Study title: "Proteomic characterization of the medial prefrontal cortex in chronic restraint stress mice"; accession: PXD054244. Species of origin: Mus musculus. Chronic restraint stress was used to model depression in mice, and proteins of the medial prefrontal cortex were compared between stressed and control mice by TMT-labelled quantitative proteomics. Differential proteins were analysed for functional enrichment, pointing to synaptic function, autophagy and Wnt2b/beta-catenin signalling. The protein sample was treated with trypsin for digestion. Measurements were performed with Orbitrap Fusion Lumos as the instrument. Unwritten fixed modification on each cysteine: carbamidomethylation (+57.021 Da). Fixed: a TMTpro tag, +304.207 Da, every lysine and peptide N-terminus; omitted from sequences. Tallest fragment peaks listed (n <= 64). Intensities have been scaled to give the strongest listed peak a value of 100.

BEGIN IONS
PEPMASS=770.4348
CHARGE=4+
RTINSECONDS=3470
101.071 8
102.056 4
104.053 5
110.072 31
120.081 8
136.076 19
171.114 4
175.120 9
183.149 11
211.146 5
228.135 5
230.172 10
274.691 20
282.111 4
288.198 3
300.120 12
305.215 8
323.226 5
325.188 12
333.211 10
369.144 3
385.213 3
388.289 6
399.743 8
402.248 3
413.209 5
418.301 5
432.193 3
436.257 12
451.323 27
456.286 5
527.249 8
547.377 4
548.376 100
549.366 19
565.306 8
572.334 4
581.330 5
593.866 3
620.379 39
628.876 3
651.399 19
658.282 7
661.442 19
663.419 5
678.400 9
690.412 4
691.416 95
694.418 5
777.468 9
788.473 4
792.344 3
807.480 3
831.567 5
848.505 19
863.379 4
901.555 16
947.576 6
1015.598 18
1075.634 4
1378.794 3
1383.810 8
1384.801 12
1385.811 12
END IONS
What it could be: {"MLAAPINPSDINMIQGNYGLLPK": "90%"}
Monoisotopic mass: 3077.6903 Da; Mass error: +6.4 ppm; Cleavages seen: 9 of 22; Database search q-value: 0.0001; Taxon: Mus musculus; Order taken from the database: L2-A3, P8-Y18, G19-L21
Peak identities:
  451.323 y1
  548.376 y2
  274.691 y2(2+)
  831.567 y5
  436.257 b1
  620.379 b3
  691.416 b4
  788.473 b5
  901.555 b6
  1015.598 b7
  663.419 a4
  171.114 int. GL
  183.149 int. PI-CO
  211.146 int. PI
  228.135 int. IN
  282.111 int. PSD-H2O
  300.120 int. PSD
  325.188 int. PIN
  527.249 int. PSDIN
  101.071 immonium Q
  104.053 immonium M
  136.076 immonium Y
  305.215 tag ion